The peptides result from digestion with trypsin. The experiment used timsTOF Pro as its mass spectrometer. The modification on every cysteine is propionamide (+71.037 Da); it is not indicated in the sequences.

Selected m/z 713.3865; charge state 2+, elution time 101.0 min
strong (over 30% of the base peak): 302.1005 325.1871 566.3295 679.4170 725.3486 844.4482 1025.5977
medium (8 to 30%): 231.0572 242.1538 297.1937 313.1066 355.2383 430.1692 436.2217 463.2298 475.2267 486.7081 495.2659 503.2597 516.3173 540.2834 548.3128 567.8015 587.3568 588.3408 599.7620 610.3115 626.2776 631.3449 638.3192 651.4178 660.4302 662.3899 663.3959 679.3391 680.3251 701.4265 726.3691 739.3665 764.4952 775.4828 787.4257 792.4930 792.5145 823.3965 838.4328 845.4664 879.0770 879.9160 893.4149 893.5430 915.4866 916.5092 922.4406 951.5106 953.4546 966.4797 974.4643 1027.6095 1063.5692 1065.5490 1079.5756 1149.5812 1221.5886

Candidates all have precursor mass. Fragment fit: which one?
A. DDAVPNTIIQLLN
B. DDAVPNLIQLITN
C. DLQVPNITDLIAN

(B)

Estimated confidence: 0.99
Peak assignments:
588.3408  y_5
701.4265  y_6
1025.5977  y_9
231.0572  b_2
302.1005  b_3
725.3486  b_7
838.4328  b_8
966.4797  b_9
1079.5756  b_10
325.1871  internal PNL
566.3295  internal PNLIQ
679.4170  internal PNLIQL